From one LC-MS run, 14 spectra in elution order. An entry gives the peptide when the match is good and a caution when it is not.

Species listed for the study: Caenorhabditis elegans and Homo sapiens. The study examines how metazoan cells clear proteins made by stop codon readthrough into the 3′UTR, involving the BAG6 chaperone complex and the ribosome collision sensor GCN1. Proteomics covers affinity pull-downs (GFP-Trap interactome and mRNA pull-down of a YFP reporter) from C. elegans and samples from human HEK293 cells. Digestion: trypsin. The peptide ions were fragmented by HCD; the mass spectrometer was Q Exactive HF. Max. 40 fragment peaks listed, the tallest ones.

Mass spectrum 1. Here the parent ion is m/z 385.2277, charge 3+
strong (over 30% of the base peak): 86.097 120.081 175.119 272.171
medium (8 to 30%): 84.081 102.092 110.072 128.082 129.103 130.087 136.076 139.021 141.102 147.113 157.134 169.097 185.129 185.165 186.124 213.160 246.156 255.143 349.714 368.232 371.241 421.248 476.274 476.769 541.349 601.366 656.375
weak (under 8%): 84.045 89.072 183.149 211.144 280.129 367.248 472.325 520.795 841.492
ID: LAQK(+57.02)DGLVPR (prob. 75%)
Fragment matches: Imm-Q-NH3 (84.045) | Imm-L/I (86.097) | a2 (157.134) | y1 (175.119) | b2 (185.129) | int. LV-CO (185.165) | y3 2+ (186.124) | int. LV (213.160) | y2-NH3 (255.143) | y2 (272.171) | y3 (371.241) | y7 2+ (421.248) | y8-H2O 2+ (476.274) | y8-NH3 2+ (476.769) | y9 2+ (520.795) | y5 (541.349) | y6 (656.375) | y7 (841.492)

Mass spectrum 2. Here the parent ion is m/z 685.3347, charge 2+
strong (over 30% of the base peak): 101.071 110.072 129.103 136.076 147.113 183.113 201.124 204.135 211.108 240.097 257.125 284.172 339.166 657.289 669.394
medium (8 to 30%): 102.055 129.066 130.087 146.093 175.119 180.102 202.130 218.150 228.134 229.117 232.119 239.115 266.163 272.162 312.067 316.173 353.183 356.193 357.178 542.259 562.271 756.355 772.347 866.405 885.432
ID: unidentified

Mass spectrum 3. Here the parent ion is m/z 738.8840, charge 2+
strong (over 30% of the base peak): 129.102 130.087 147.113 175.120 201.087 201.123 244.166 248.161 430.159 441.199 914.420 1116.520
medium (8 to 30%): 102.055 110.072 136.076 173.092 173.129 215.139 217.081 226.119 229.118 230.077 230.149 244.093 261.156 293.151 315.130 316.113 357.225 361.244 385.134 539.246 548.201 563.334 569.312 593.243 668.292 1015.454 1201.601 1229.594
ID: SLRPDTEN(+0.98)TTITK (prob. 98%)
Protein's organism: Caenorhabditis elegans
Fragment matches: Imm-E (102.055) | y1-H2O (129.102) | y1-NH3 (130.087) | y1 (147.113) | a2 (173.129) | b2 (201.123) | int. TI (215.139) | int. DT (217.081) | y2-H2O (230.149) | y2 (248.161) | b3 (357.225) | y3 (361.244) | y5 (563.334) | b8 (914.420) | b10 (1116.520) | a11 (1201.601) | b11 (1229.594)

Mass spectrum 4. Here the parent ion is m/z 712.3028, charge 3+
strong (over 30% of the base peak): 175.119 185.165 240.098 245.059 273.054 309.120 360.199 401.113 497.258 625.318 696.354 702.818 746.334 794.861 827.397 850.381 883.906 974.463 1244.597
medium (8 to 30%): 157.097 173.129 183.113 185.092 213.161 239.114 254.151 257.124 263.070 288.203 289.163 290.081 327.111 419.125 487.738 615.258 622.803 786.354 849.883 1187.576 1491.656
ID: EC(+57.02)Q(+0.98)QPSC(+57.02)GGGVFMAQHANR (prob. 98%)
Protein's organism: Caenorhabditis elegans
Fragment matches: int. GV (157.097) | y1 (175.119) | int. PS (185.092) | y2 (289.163) | b2 (290.081) | y3 (360.199) | b3-H2O (401.113) | b3 (419.125) | y8 2+ (487.738) | y4 (497.258) | y12 2+ (622.803) | y5 (625.318) | y6 (696.354) | y13 2+ (702.818) | y14 2+ (746.334) | y15-NH3 2+ (786.354) | y15 2+ (794.861) | y7 (827.397) | y16-H2O 2+ (849.883) | y16-NH3 2+ (850.381) | y8 (974.463) | y11 (1187.576) | y12 (1244.597) | y14 (1491.656)

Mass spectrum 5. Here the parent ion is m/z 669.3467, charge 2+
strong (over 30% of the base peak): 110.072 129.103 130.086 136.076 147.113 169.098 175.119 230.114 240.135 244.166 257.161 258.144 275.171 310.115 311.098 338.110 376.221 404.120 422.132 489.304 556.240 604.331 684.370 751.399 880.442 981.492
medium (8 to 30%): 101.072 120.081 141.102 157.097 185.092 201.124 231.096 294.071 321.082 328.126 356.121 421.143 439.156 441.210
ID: GGSAPAAAAPSGGAAPK (prob. 65%)
Fragment matches: y1-H2O (129.103) | y1-NH3 (130.086) | y1 (147.113) | y2 (244.166) | b6 (441.210) | y8 (684.370) | y11-NH3 (880.442)

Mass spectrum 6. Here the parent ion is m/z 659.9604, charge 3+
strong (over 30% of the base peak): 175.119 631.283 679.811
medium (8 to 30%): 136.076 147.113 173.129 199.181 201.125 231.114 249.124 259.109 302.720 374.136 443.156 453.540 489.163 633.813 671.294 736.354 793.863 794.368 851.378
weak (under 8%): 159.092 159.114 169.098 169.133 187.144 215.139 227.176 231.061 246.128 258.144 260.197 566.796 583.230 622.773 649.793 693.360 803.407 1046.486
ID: EFDDLPPEQQ(+0.98)SEAC(+57.02)RR (prob. 45%); else EFDDLPPEQ(+0.98)QSEAC(+57.02)RR (prob. 40%)
Too few site-determining ions to place the modification firmly.
Protein's organism: Caenorhabditis elegans
Fragment matches, taking the likeliest candidate: y1 (175.119) | int. DD (231.061) | y3 2+ (246.128) | a2 (249.124) | b2-H2O (259.109) | b3-H2O (374.136) | b4-H2O (489.163) | y10-NH3 2+ (622.773) | y10 2+ (631.283) | y11-NH3 2+ (671.294) | y11 2+ (679.811) | y12 2+ (736.354) | y13 2+ (793.863) | y13 2+ M+1 (794.368) | y14 2+ (851.378)

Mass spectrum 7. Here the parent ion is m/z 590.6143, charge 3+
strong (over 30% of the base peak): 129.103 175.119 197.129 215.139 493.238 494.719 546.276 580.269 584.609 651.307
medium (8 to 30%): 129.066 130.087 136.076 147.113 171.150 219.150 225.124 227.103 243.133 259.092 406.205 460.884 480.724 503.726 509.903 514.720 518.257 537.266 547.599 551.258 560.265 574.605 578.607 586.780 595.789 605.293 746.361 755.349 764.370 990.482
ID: EIEELKPEIASSGSSR + a calcium ion in place of two protons (+37.947 Da) (site open) (prob. 90%)
Protein's organism: Caenorhabditis elegans
Fragment matches: y1 (175.119) | a2 (215.139) | b2-H2O (225.124) | int. PE (227.103) | b2 (243.133) | y4 (406.205) | y5 (493.238) | b8-H2O 2+ (494.719) | b8 2+ (503.726) | y14 3+ (509.903) | y15 3+ (547.599) | b9-H2O 2+ (551.258) | b9 2+ (560.265) | y6 (580.269) | p-H2O 3+ (584.609) | b10-H2O 2+ (586.780) | b10 2+ (595.789) | y7 (651.307) | y14-H2O 2+ (755.349) | y10 (990.482)

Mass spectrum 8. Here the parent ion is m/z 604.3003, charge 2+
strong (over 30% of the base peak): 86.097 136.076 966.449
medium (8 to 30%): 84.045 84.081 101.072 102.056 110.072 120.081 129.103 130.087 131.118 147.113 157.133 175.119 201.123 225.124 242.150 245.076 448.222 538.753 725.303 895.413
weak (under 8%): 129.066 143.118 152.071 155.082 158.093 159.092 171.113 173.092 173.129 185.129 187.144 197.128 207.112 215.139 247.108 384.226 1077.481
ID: IQAGIC(+57.02)N(+0.98)QFR (prob. 55%); else IQAGIC(+57.02)NQ(+0.98)FR (prob. 25%)
Too few site-determining ions to place the modification firmly.
Fragment matches, taking the likeliest candidate: Imm-Q-NH3 (84.045) | Imm-L/I (86.097) | Imm-Q (101.072) | Imm-F (120.081) | int. AG (129.066) | int. GI-CO (143.118) | y1-NH3 (158.093) | int. GI (171.113) | y1 (175.119) | b2-NH3 (225.124) | b2 (242.150) | y5 (725.303) | y7 (895.413) | y8 (966.449) | y9-NH3 (1077.481)

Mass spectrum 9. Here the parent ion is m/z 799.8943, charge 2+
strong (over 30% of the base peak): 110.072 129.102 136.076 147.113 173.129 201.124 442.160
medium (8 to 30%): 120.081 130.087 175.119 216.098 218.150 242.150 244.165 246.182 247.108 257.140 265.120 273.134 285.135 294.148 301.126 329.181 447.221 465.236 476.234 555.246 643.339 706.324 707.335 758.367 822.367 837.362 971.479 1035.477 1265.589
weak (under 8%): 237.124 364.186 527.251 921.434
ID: SLYTVNVN(+0.98)GQEVM(+15.99)K (prob. 99%)
Fragment matches: y1-H2O (129.102) | y1-NH3 (130.087) | Imm-Y (136.076) | y1 (147.113) | a2 (173.129) | b2 (201.124) | int. YT-CO (237.124) | int. YT-H2O (247.108) | int. YT (265.120) | y2 (294.148) | b3 (364.186) | b4-H2O (447.221) | b4 (465.236) | y6-CH4SO (643.339) | y6 (707.335) | y7-CH4SO (758.367) | y7 (822.367) | y8 (921.434) | y9-CH4SO (971.479) | y9 (1035.477)

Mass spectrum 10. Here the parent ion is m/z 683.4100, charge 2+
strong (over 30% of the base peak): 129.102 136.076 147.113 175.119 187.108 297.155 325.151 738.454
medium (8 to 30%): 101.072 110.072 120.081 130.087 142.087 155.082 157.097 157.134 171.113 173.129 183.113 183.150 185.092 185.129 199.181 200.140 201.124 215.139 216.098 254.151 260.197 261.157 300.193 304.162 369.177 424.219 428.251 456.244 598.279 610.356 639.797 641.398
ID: LK(+58.01)QSLPPGIQVK (prob. 40%)
Fragment matches: Imm-Q (101.072) | y1-H2O (129.102) | y1-NH3 (130.087) | y1 (147.113) | b2 (300.193) | b3 (428.251) | b11 2+ (610.356) | y6 (641.398) | y7 (738.454)

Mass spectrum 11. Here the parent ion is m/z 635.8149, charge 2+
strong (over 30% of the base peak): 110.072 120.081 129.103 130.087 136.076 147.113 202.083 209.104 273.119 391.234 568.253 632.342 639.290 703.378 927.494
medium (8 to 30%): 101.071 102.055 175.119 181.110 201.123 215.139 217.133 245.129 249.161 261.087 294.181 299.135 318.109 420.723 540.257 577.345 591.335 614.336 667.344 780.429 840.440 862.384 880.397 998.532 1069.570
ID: YN(-17.03)GIHAPGSPFK (prob. 70%)
Fragment matches: Imm-H (110.072) | Imm-F (120.081) | y1-H2O (129.103) | y1-NH3 (130.087) | Imm-Y (136.076) | y1 (147.113) | int. HA-CO (181.110) | int. HA (209.104) | int. PF-CO (217.133) | int. PF (245.129) | b2 (261.087) | y2 (294.181) | b3 (318.109) | y3 (391.234) | y8 2+ (420.723) | a5 (540.257) | b5 (568.253) | y6-H2O (614.336) | y6 (632.342) | b6 (639.290) | y7 (703.378) | y8 (840.440) | b9-H2O (862.384) | b9 (880.397)

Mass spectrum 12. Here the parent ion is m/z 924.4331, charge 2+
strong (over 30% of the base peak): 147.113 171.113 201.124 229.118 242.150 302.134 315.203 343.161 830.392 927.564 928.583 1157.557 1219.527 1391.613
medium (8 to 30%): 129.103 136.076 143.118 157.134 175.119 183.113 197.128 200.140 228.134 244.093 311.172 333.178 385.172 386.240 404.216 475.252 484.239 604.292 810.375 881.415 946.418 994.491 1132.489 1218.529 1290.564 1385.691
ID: VENLTASWDPEEAAGEK via the M+2 peak (prob. 99%)
Protein's organism: Caenorhabditis elegans
Fragment matches: y1-H2O (129.103) | y1 (147.113) | a2 (201.124) | b2 (229.118) | y3 (333.178) | b3 (343.161) | y4 (404.216) | y5 (475.252) | y6 (604.292) | y8 (830.392) | y11 (1218.529) | y11 M+1 (1219.527)

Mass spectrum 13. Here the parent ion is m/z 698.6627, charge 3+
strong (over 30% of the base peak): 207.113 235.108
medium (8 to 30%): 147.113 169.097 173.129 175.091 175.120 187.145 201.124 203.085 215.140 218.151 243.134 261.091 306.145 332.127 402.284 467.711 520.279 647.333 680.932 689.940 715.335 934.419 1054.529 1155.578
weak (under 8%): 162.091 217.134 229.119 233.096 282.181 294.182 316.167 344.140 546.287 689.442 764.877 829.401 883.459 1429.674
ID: not identified

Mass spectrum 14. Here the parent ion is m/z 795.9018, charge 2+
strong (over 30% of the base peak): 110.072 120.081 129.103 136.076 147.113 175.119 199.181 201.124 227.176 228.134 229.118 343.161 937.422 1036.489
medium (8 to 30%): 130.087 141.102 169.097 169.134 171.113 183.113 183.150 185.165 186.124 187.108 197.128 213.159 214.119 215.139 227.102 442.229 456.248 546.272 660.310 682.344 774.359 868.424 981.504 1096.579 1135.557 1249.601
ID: IDLNVVYNN(+0.98)PIC(+57.02)R (prob. 75%); else IDLNVVYN(+0.98)NPIC(+57.02)R (prob. 5%)
Too few site-determining ions to place the modification firmly.
Protein's organism: Caenorhabditis elegans
Fragment matches, taking the likeliest candidate: Imm-Y (136.076) | y1 (175.119) | a2 (201.124) | b2 (229.118) | int. DLN (343.161) | int. DLNV (442.229) | b4 (456.248) | y5 (660.310) | y6 (774.359) | y7 (937.422) | y8 (1036.489) | y9 (1135.557) | y10 (1249.601)